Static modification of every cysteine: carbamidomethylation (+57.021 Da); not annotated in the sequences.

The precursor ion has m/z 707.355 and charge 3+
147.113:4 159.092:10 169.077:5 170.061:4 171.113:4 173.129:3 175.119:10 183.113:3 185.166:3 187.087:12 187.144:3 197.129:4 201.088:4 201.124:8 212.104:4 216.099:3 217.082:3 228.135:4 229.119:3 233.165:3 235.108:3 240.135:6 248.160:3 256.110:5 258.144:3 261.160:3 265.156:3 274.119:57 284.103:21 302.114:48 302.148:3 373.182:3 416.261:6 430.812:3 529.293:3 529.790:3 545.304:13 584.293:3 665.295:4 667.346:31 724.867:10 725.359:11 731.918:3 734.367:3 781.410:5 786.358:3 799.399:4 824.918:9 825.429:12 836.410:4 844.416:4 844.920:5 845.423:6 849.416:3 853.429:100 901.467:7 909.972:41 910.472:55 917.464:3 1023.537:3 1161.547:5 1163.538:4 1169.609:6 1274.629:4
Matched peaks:
m/z 159.092: immonium W
m/z 171.113: int(IG)
m/z 173.129: int(SL-CO)
m/z 175.119: y1
m/z 183.113: int(SL-H2O)
m/z 201.124: int(SL)
m/z 229.119: int(LD)
m/z 240.135: int(IGS-H2O)
m/z 258.144: int(IGS)
m/z 274.119: a2
m/z 284.103: b2-H2O
m/z 302.114: b2
m/z 416.261: y3
m/z 529.293: y8++
m/z 545.304: y4
m/z 667.346: y10++
m/z 724.867: y11++
m/z 781.410: y12++
m/z 799.399: y6-NH3
m/z 824.918: y13++
m/z 844.416: y14-H2O++
m/z 844.920: y14-NH3++
m/z 845.423: y14-NH3++ iso1
m/z 853.429: y14++
m/z 901.467: y15-NH3++
m/z 909.972: y15++
m/z 910.472: y15++ iso1
Peptide candidates:
1) DWIGSLDFEQLRDELQR, 0.99
Mods: none; Calculated mass: 2119.0334 Da; Share of listed intensity explained: 76%; Bond coverage: 10 of 16; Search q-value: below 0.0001; Measured neutral mass: 2119.043 Da; Order taken from the database: D1-W2, F8-E9, Q10-D13, L15-Q16

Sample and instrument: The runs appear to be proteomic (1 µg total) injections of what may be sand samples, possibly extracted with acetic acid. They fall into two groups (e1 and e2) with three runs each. Protein cleavage by trypsin. Peptide fragmentation: HCD.